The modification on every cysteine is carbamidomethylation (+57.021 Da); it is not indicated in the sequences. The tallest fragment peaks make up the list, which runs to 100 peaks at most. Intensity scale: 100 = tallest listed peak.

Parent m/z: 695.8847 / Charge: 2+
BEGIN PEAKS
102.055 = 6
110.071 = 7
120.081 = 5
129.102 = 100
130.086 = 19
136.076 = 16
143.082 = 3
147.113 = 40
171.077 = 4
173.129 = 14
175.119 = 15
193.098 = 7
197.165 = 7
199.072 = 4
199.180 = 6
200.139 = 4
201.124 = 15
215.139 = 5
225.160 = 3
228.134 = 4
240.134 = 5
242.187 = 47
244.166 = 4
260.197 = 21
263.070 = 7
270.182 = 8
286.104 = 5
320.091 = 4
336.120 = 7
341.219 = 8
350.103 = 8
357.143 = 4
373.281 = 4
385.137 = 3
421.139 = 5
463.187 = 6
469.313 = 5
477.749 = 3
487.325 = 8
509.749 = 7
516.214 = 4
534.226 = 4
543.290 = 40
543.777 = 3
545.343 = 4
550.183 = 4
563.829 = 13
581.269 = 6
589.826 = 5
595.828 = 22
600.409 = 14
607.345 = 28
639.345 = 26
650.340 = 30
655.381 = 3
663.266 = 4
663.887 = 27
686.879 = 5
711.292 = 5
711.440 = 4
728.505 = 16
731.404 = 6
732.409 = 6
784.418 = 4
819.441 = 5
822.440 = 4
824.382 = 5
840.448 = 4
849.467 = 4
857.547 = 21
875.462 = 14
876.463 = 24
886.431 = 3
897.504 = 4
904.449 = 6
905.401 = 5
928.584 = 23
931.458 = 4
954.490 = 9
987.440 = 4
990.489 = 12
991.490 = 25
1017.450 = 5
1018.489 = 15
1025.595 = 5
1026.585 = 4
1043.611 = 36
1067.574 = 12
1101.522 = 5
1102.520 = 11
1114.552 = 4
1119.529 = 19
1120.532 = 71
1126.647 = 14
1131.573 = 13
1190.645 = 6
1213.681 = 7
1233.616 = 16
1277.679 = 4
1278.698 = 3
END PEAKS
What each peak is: 147.113 = y1 +K; 260.197 = y2 +L; 373.281 = y3 +L; 487.325 = y4 +N; 600.409 = y5 +L; 728.505 = y6 +K; 857.547 = y7 +E; 928.584 = y8 +A; 1043.611 = y9 +D; 1190.645 = y10 +M(+15.99); 595.828 = y10^2; 1277.679 = y11 +S; 639.345 = y11^2; 201.124 = b2 +LS; 463.187 = b4 +M(+15.99)D; 534.226 = b5 +A; 663.266 = b6 +E; 904.449 = b8 +KL; 1018.489 = b9 +N; 509.749 = b9^2; 1131.573 = b10 +L; 129.102 = y1-18; 130.086 = y1-17; 242.187 = y2-18; 469.313 = y4-18; 1025.595 = y9-18; 1026.585 = y9-17; 1126.647 = y10-64; 563.829 = y10-64^2; 1213.681 = y11-64; 607.345 = y11-64^2; 516.214 = b5-18; 840.448 = b8-64; 886.431 = b8-18; 954.490 = b9-64; 1067.574 = b10-64; 1114.552 = b10-17; 173.129 = a2; 876.463 = a8; 990.489 = a9; 663.887 = precursor-64^2; 686.879 = precursor-18^2; 341.219 = int(LNL); 350.103 = int(SM(+15.99)D); 421.139 = int(SM(+15.99)DA); 102.055 = Imm-E; 1278.698 = y11 M+1
Possible identities:
#1 LSM(+15.99)DAEKLNLLK - 99%
Modified residues: oxidation on M3
Calculated monoisotopic mass: 1389.7538 Da
Precursor mass error: +0.8 ppm
Matched intensity: 61%
Backbone bonds with an ion: 11 of 11
Observed mass: 1389.755 Da
Residues whose order the peaks leave open: none

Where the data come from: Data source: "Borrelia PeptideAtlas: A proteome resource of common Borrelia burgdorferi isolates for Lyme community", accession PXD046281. Sample organism: Borreliella burgdorferi. Proteome resource for common Borrelia burgdorferi isolates, built from total proteome, secretome and membrane proteome datasets of laboratory and infective isolates grown under different conditions. These runs cover B31 in stationary phase, surface-biotinylated membrane proteome of B31-5A4, and a high pH fractionated total proteome of B31-5A4. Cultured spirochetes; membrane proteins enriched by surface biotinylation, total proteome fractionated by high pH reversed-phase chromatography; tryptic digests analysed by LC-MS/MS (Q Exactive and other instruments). Experimental condition: run type: fraction series; strain: B31-5A4; extract: total proteome, high pH reversed-phase fractionation; fraction: fraction 7.